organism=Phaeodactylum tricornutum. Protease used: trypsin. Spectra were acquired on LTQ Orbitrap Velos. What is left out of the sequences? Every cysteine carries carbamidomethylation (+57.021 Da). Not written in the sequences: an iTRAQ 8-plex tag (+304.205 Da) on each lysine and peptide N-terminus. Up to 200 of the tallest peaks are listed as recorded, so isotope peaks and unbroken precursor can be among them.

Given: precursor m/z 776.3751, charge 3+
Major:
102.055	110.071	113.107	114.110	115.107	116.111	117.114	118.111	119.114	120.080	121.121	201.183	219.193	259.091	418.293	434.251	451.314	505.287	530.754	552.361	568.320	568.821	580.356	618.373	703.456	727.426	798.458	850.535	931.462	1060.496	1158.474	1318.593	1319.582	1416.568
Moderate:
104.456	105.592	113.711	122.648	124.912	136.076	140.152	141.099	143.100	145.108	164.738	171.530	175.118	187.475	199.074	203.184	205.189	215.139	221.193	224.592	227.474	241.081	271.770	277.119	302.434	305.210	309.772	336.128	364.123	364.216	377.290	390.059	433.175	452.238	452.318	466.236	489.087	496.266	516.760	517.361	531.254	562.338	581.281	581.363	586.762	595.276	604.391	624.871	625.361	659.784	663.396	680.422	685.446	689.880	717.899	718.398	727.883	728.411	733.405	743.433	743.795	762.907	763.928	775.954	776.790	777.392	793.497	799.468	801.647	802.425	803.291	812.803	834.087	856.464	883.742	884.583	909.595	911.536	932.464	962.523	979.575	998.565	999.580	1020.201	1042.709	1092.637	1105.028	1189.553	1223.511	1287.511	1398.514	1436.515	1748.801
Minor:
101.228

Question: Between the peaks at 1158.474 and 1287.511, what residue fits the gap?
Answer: The gap equals 129.037 and corresponds to glutamate (E), which has a residue mass of 129.043.

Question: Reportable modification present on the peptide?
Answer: Yes, namely phosphorylation on S5.

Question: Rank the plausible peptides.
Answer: EALDS(+79.97)EEEELAFEK, probability 0.99

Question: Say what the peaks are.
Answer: {"451.314": "y1", "580.356": "y2", "727.426": "y3", "364.216": "y3^2", "798.458": "y4", "911.536": "y5", "434.251": "b1", "505.287": "b2", "618.373": "b3", "733.405": "b4", "1158.474": "b7", "1287.511": "b8", "1416.568": "b9", "562.338": "y2-H2O", "802.425": "b5-H3PO4", "931.462": "b6-H3PO4", "1060.496": "b7-H3PO4", "1189.553": "b8-H3PO4", "1318.593": "b9-H3PO4", "102.055": "imm(E)", "305.210": "cleaved tag", "113.107": "reporter", "114.110": "reporter", "115.107": "reporter", "116.111": "reporter", "117.114": "reporter", "118.111": "reporter", "119.114": "reporter", "121.121": "reporter", "452.318": "y1 M+1", "581.363": "y2 M+1", "799.468": "y4 M+1", "932.464": "b6-H3PO4 M+1"}

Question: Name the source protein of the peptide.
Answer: ABC transporter domain-containing protein (PHATRDRAFT_27838, B7G0T6), residues 1024 to 1037.

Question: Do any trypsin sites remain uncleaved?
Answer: No missed sites.

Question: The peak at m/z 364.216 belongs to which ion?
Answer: The signal at m/z 364.216 corresponds to y3^2, namely the last 3 residues (FEK), charge 2+.